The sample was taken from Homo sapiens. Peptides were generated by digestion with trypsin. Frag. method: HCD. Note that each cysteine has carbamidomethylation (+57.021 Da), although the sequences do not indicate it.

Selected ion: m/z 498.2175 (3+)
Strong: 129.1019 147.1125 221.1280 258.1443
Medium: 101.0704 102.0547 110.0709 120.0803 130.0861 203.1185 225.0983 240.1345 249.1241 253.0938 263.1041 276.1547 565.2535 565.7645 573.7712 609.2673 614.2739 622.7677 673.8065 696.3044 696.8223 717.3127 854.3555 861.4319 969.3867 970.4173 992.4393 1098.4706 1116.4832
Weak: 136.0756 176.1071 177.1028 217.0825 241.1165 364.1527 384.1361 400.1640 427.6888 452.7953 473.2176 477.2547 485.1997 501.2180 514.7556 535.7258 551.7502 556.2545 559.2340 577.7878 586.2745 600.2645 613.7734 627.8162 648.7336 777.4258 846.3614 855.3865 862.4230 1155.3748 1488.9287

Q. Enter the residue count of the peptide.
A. 12 residues in total.

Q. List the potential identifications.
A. {"TFDHMARQDDEK": "99%"}

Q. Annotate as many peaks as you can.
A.
- Q immonium, 101.07
- E immonium, 102.05
- H immonium, 110.07
- F immonium, 120.08
- y(1)-H2O+, 129.10
- y(1)-NH3+, 130.09
- y(1)+, 147.11
- a(2)+, 221.13
- DH-CO internal, 225.10
- b(2)+, 249.12
- DH internal, 253.09
- y(2)-H2O+, 258.14
- FD internal, 263.10
- y(2)+, 276.15
- b(3)+, 364.15
- DHM internal, 384.14
- FDH internal, 400.16
- a(4)+, 473.22
- b(4)+, 501.22
- b(9)++, 551.75
- y(9)-H2O++, 556.25
- y(9)++, 565.25
- y(10)-H2O++, 613.77
- y(10)++, 622.77
- y(11)++, 696.30
- b(8)-NH3+, 970.42
- y(8)+, 992.44

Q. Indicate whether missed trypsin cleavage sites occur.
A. 1, C-terminal to R7.

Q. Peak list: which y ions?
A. y1, y2, y8, y9, y10 and y11.

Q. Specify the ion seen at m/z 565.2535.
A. It is y(9)++ at m/z 565.2535: the last 9 residues (HMARQDDEK), charge 2+.